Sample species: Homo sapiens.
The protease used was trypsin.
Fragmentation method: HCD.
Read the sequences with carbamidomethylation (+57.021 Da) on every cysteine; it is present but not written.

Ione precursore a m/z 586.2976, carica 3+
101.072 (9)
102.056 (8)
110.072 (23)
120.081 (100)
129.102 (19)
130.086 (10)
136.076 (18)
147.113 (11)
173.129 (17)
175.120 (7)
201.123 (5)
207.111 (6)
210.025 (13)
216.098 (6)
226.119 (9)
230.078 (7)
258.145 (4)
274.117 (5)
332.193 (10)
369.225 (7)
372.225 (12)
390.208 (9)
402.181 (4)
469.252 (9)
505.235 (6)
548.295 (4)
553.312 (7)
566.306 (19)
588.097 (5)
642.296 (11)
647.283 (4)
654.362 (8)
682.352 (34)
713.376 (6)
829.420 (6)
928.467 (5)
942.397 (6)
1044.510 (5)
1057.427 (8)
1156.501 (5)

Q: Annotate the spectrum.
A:
m/z 147.113: y(1) +K
m/z 332.193: y(3) +GQ
m/z 469.252: y(4) +H
m/z 566.306: y(5) +P
m/z 713.376: y(6) +F
m/z 928.467: y(8) +SQ
m/z 369.225: b(3) +(ac)-GRL
m/z 553.312: b(5) +PS
m/z 682.352: b(6) +E
m/z 829.420: b(7) +F
m/z 1044.510: b(9) +SQ
m/z 129.102: y(1)-H2O
m/z 130.086: y(1)-NH3
m/z 258.145: y(2)-NH3
m/z 654.362: a(6)
m/z 216.098: int. SQ
m/z 101.072: Imm-Q
m/z 102.056: Imm-E
m/z 110.072: Imm-H
m/z 120.081: Imm-F

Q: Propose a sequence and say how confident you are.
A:
  (ac)-GRLPSEFSQFPHGQK (99%)

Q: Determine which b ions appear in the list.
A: b3, b5, b6, b7 and b9.